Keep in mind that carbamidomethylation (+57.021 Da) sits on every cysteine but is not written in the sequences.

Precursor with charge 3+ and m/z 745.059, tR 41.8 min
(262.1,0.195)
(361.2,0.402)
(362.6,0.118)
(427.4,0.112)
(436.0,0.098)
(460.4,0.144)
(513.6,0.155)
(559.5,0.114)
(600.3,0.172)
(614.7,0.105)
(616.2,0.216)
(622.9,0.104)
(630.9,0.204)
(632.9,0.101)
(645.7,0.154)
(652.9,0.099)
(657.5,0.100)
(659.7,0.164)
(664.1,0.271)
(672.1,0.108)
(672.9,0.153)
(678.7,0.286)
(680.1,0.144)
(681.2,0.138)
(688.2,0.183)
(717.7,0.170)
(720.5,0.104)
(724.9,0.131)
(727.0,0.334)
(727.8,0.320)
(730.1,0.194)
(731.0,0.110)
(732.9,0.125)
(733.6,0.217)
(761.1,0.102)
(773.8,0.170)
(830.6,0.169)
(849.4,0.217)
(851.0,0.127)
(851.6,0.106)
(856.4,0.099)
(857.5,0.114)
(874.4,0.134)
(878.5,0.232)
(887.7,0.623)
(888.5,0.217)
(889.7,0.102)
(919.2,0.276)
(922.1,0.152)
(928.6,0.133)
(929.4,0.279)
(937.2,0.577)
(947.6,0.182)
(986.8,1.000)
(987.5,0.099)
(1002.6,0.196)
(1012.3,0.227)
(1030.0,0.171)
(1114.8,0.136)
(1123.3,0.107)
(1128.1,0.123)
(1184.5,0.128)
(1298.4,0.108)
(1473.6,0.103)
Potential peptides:
1) QVM[+15.9949]SLIDAPFLLEDNAVVSR	90%
Theoretical neutral mass: 2232.1460 Da; Matched intensity: 36%; Bonds covered: 9 of 19; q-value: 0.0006; From protein: Alanine aminotransferase, putative (TB927.1.3950, Q4GYI2); Residues: 147-166; Protein's organism: Trypanosoma brucei; Observed mass: 2232.155 Da
Assignments:
262.1: y2 +SR
361.2: y3 +V
460.4: y4 +V
1002.6: y9
773.8: y14^2
688.2: b6
874.4: b8 +DA
672.9: b12^2
1473.6: b13 +E
887.7: b16^2 +DNA
937.2: b17^2 +V
986.8: b18^2 +V
1030.0: b19^2 +S
856.4: b8-H2O
664.1: b12-H2O^2

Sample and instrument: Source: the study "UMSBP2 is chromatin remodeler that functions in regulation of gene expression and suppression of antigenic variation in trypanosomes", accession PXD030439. The sample analysed here came from Trypanosoma brucei. The study examines whether the Trypanosoma brucei zinc-finger protein UMSBP2 acts as a chromatin remodeler. Proteins binding UMSBP2 were captured from cell lysate on an affinity column carrying UMSBP2, eluted with high salt, separated by SDS-PAGE, and gel bands were identified by LC-MS/MS. Sample conditions: material: cell lysate; treatment: affinity pull-down with TbUMSBP2 bait; extract: high-salt eluate, SDS-PAGE gel band, tryptic digest. Peptides were produced with trypsin as the protease. Acquisition details: instrument LTQ Orbitrap, fragmentation CID. Fragment masses are of low resolution, good to about 0.5 m/z.